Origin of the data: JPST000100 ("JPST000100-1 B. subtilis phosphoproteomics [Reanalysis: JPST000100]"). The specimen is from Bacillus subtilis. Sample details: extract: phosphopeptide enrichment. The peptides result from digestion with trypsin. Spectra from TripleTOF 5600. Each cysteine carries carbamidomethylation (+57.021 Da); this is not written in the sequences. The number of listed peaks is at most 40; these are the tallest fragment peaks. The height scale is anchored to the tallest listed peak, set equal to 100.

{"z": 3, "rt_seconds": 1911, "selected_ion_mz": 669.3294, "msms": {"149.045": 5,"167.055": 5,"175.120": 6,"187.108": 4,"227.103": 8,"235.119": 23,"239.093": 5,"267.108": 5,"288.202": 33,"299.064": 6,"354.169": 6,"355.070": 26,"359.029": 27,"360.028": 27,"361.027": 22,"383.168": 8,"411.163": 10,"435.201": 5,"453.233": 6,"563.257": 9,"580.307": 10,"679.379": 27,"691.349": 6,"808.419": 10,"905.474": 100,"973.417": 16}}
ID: GSEHPHEAQKPEVYELR
ID confidence: 99%
Calculated mass: 2004.9654 Da
Mass error: +0.5 ppm
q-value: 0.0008
Taxon: Bacillus subtilis
Order not fixed by the main ion series: G1-H4, P5-Q9, Y14-E15
Interpreted peaks:
ion	m/z
y1	175.120
internal PE	227.103
internal HP	235.119
internal EH	267.108
y2	288.202
a4	383.168
b4	411.163
internal PHEA	435.201
y7²⁺	453.233
internal PHEAQ	563.257
y4	580.307
y5	679.379
internal PHEAQK	691.349
y6	808.419
y7	905.474
b9	973.417